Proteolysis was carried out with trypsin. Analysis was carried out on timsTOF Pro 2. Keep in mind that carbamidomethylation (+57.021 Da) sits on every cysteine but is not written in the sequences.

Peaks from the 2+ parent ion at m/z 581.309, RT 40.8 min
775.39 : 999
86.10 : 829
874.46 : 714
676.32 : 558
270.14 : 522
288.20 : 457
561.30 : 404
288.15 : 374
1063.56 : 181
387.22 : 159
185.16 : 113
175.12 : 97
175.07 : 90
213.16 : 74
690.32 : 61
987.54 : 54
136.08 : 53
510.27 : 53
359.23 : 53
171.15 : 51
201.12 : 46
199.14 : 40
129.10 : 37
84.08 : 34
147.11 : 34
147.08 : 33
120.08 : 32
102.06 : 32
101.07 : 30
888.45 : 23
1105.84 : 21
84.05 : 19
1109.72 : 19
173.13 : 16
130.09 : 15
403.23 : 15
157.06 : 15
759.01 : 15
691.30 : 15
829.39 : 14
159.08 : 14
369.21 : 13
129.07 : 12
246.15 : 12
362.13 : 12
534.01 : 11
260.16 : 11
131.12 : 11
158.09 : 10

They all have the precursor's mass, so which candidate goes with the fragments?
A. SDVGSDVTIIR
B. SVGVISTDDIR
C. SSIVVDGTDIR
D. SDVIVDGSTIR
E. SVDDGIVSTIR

(C)
Matched b and y ions stand at 2 for A, 3 for B, 11 for C, 2 for D and 2 for E.

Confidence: near certain, 99%
Fragment annotation:
- imm. L/I, 86.10
- a2, 147.08
- b2-H2O, 157.06
- y1-NH3, 158.09
- GT internal, 159.08
- VV-CO internal, 171.15
- SI-CO internal, 173.13
- b2, 175.07
- y1, 175.12
- IV-CO internal, 185.16
- VV internal, 199.14
- SI internal, 201.12
- IV internal, 213.16
- a3, 260.16
- b3-H2O, 270.14
- b3, 288.15
- y2, 288.20
- a4, 359.23
- b4-H2O, 369.21
- b4, 387.22
- y3, 403.23
- y5, 561.30
- y6, 676.32
- y7, 775.39
- y8, 874.46
- y9, 987.54